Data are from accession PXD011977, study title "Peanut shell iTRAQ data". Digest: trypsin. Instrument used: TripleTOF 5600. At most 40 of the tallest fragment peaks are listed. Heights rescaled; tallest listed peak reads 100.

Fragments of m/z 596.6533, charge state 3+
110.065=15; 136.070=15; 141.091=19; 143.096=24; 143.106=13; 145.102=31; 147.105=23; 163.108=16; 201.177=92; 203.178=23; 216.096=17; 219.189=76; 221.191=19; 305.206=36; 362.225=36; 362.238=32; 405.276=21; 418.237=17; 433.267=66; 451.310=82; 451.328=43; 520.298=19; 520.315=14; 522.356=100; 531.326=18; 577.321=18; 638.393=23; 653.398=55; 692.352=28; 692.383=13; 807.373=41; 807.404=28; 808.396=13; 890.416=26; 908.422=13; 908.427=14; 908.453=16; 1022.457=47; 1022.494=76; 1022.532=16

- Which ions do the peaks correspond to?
  522.356 is y2+, 451.310 is y1+, 433.267 is b2+, 653.398 is y3+, 1022.457 is b8+, 807.373 is b6+, 362.238 is b1+, 692.352 is b5+, 890.416 is b7-H2O+, 405.276 is a2+, 520.298 is b3+, 577.321 is b4+, 216.096 is internal TN, 908.427 is b7+

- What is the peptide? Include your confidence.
  - (+304.21)-GASGDDTNLMAK(+304.21): 99%

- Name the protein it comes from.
  Uncharacterized protein (Ahy_A01g004696, A0A445EWU9), residues 224 to 235; the same sequence is also encoded elsewhere (other genes: 3).

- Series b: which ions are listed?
  b1, b2, b3, b4, b5, b6, b7 and b8.

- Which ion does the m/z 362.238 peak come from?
  Peak m/z 362.238 -> b1+: the first residue (G), charge 1+.